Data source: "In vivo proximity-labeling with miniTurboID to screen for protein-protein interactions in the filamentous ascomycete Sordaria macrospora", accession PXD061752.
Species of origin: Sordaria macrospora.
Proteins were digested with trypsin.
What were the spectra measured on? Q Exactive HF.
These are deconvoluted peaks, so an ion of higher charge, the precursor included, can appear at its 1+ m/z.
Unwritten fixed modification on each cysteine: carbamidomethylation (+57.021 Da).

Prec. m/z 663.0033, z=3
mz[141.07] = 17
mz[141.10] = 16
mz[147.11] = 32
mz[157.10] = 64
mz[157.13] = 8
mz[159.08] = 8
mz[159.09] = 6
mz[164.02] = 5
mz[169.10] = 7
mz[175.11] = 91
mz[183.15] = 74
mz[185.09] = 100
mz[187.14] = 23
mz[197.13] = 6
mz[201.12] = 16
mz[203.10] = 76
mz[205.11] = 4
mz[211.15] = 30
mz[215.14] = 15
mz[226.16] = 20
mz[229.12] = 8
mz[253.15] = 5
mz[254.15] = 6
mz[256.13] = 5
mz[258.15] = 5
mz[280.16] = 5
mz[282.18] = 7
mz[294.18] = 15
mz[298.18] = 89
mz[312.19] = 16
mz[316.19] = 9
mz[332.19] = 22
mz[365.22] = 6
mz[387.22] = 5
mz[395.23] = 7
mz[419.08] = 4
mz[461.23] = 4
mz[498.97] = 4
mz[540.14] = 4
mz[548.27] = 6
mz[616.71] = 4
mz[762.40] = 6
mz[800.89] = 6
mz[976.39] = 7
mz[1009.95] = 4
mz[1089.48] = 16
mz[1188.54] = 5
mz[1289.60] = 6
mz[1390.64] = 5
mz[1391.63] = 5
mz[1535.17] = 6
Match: TTLAPLTTVIDQYSEGQK, carrying a sodium ion in place of a proton (+21.982 Da) at an undetermined site (90%)
From protein: Biotin carboxylase (SMACR_09567, A0A8S8ZG96) | Position in protein: 896-913
Assigned peaks: b2-18 at 185.09, a2 at 175.11, b3-18 at 298.18, b2 at 203.10, int PL-28 at 183.15, y1 at 147.11, int PL at 211.15, int TL-28 at 187.14, y3 at 332.19, int PLT at 312.19, int TV at 201.12, y9 at 1089.48, int AP-28 at 141.10, int TL at 215.14, int PLT-18 at 294.18, b3 at 316.19, int LAP at 282.18, y8 at 976.39, int AP at 169.10, int TL-18 at 197.13, y5 at 548.27, y11 at 1289.60, y14(2+) at 800.89, y10 at 1188.54, y12 at 1390.64, b4 at 387.22, y2-17 at 258.15, y4 at 461.23